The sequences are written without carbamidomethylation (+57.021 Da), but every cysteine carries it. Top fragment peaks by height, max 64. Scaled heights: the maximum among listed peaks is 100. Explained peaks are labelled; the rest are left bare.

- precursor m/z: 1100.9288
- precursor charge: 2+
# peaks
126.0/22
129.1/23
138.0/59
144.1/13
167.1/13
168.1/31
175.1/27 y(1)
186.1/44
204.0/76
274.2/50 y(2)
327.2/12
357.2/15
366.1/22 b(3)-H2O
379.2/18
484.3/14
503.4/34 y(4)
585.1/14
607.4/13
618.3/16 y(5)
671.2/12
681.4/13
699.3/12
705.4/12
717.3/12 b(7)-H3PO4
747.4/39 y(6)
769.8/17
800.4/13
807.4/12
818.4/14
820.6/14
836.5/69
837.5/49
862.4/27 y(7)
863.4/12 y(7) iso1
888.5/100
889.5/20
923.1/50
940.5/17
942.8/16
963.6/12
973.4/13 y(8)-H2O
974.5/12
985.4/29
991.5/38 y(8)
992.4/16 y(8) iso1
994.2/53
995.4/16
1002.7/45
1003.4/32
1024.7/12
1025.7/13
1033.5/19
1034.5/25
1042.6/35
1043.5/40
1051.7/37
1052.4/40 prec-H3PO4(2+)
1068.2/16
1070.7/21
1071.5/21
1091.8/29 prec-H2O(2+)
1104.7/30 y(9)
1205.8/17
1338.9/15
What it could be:
1) ESS(ph)ESTNT(ph)TIEDEDTKVR [very low]
2) ES(ph)S(ph)ESTNTTIEDEDTKVR [very low]
3) ESS(ph)ESTNTT(ph)IEDEDTKVR [very low]
4) ES(ph)SESTNT(ph)TIEDEDTKVR [very low]

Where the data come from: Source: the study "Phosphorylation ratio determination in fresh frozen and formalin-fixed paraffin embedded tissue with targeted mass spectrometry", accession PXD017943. Sample origin: Homo sapiens. Sample details: material: fresh frozen brain tissue; clinical group: normal brain. Recorded on Orbitrap Fusion Lumos. Expect fragment mass errors of up to 0.5 m/z.